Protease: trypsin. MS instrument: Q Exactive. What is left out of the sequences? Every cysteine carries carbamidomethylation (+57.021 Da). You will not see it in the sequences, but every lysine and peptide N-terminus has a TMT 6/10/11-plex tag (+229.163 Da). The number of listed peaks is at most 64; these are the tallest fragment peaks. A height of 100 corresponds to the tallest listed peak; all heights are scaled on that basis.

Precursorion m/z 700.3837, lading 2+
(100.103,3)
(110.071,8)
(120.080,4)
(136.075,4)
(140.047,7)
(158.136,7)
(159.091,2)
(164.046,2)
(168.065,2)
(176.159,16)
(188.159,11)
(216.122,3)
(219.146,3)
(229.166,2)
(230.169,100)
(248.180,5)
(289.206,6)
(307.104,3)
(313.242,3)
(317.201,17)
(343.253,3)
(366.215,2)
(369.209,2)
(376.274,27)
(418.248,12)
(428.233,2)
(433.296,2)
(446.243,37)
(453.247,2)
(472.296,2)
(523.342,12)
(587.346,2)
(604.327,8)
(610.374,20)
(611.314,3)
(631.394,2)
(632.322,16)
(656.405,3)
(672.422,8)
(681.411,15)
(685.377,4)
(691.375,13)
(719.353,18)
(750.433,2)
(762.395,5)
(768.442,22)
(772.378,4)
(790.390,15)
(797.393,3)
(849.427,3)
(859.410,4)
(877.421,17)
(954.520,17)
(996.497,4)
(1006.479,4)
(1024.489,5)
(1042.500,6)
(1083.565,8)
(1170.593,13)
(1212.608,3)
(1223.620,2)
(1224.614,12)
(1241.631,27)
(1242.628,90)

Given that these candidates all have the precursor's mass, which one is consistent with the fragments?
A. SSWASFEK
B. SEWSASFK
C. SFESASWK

Best fit: B
The counts of b and y ions that match are 4 for A, 14 for B and 4 for C.

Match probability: 99%
Explained peaks: 376.274 y1 | 523.342 y2 | 610.374 y3 | 681.411 y4 | 768.442 y5 | 954.520 y6 | 1083.565 y7 | 317.201 b1 | 446.243 b2 | 632.322 b3 | 719.353 b4 | 790.390 b5 | 877.421 b6 | 1024.489 b7 | 750.433 y5-H2O | 428.233 b2-H2O | 772.378 b5-H2O | 859.410 b6-H2O | 1006.479 b7-H2O | 289.206 a1 | 418.248 a2 | 604.327 a3 | 762.395 a5 | 849.427 a6 | 996.497 a7 | 691.375 precursor-H2O²⁺ | 120.080 imm(F) | 159.091 imm(W) | 230.169 intact tag